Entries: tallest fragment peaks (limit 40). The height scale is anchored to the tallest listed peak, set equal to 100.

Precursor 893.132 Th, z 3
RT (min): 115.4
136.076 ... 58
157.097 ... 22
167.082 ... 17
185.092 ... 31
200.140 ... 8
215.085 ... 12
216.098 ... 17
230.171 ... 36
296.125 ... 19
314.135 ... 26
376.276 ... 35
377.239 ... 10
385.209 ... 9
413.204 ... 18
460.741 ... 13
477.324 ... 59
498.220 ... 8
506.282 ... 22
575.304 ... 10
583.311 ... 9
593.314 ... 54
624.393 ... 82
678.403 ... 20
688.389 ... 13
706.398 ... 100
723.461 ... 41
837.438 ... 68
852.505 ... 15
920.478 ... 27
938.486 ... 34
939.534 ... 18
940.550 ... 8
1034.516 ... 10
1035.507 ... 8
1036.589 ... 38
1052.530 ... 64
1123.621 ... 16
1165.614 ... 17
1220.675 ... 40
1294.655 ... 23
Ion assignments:
  376.276 y1
  477.324 y2
  624.393 y3
  723.461 y4
  852.505 y5
  939.534 y6
  1036.589 y7
  1123.621 y8
  1220.675 y9
  377.239 b1
  506.282 b2
  593.314 b3
  706.398 b4
  837.438 b5
  938.486 b6
  1052.530 b7
  1165.614 b8
  1294.655 b9
  575.304 b3-H2O
  688.389 b4-H2O
  920.478 b6-H2O
  1034.516 b7-H2O
  1035.507 b7-NH3
  678.403 a4
  157.097 int PS-CO
  167.082 int PS-H2O
  185.092 int PS
  216.098 int TN
  296.125 int PSE-H2O
  314.135 int PSE
  413.204 int PSEV
  498.220 int PSPSE
  136.076 immonium Y
  230.171 whole tag
Call: [+229.1629]-FESIMTNLEYPSPSEVFTK[+229.1629]
Estimated probability: 99%
Mods: a TMT 6/10/11-plex tag on the N-terminus and a TMT 6/10/11-plex tag on K19
Calculated mass: 2676.3763 Da
Species: Homo sapiens
Observed mass: 2676.374 Da
Order not fixed by the main ion series: none

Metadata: Species: Homo sapiens. Experimental condition: strain: HUDEP2; material: cells; mixed conditions: wild type and HBB knockout. The peptides result from digestion with trypsin. Run on LTQ Orbitrap, fragmented with HCD.